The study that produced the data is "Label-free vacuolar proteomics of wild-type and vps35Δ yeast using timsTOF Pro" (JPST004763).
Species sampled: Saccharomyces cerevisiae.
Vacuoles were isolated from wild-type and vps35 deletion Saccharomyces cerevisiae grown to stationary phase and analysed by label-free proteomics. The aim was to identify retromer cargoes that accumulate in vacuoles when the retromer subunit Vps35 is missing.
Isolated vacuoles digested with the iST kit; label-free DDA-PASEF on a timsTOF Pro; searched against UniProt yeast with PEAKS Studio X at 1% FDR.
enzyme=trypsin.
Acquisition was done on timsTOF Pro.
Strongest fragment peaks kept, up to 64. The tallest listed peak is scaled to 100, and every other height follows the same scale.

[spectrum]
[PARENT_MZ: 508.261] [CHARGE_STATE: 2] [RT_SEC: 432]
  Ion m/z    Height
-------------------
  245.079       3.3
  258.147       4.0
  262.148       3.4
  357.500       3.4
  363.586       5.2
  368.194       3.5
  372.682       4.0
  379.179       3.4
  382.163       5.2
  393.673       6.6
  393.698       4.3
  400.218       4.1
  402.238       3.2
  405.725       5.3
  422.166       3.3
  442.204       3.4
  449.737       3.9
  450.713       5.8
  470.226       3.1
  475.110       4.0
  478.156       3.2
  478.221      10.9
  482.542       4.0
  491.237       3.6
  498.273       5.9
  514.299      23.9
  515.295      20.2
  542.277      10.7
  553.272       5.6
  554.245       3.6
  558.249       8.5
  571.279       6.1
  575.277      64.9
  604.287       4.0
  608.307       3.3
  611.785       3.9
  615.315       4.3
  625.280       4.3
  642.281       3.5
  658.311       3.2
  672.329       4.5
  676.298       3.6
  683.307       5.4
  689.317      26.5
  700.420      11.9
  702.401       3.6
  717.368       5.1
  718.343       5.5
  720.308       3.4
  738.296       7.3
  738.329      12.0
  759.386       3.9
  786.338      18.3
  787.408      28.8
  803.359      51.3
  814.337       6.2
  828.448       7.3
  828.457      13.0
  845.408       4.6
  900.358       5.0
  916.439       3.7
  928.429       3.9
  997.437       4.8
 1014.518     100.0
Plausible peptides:
1. VLNNPSESR (confident)
Explained intensity: 32%
Backbone bonds with an ion: 6 of 8
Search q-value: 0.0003
Protein: Ubiquitin-like-specific protease 1 (ULP1, Q02724)
Protein positions: 36-44
Measured neutral mass: 1014.507 Da
Order not shown by the fragments: S6-E7, S8-R9
What each peak is: y2 at 262.148, y7-NH3++ at 393.673, y4 at 478.221, y5-NH3 at 558.249, y5 at 575.277, b6-NH3 at 608.307, y6 at 689.317, y7-NH3 at 786.338, y7 at 803.359, y8 at 916.439